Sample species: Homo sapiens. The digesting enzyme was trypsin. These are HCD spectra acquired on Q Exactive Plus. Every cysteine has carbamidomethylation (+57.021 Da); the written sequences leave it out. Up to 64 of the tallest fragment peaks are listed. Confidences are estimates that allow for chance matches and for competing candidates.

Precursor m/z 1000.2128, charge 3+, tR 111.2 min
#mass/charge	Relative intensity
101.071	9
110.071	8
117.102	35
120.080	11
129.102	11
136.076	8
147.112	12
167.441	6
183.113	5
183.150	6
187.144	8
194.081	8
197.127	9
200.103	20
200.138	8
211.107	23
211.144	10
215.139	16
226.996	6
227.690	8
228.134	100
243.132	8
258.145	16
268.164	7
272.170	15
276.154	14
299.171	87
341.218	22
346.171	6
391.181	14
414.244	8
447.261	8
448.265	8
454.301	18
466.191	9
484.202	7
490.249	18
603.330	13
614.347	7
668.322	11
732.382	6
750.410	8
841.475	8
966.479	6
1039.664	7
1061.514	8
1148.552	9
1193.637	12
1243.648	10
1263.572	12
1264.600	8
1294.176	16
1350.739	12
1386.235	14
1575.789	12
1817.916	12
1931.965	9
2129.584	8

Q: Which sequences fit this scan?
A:
#1 VQALTTNLNLILEALKDSTEVEIVDEK | 0.99

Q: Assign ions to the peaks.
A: 147.112: y(1), 276.154: y(2), 391.181: y(3), 490.249: y(4), 603.330: y(5), 732.382: y(6), 1061.514: y(9), 1148.552: y(10), 1263.572: y(11), 1575.789: y(14), 1817.916: y(16), 1243.648: y(22)²⁺, 1294.176: y(23)²⁺, 1350.739: y(24)²⁺, 1386.235: y(25)²⁺, 228.134: b(2), 299.171: b(3), 614.347: b(6), 841.475: b(8), 129.102: y(1)-H2O, 258.145: y(2)-H2O, 211.107: b(2)-NH3, 200.138: a(2), 187.144: int. LT-CO, 197.127: int. LT-H2O, 200.103: int. QA, 215.139: int. LT, 243.132: int. LE, 341.218: int. LNL, 454.301: int. LNLI, 101.071: immonium Q

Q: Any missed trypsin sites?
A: The chain stayed uncut after K16, which makes 1.

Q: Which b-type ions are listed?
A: b2, b3, b6 and b8.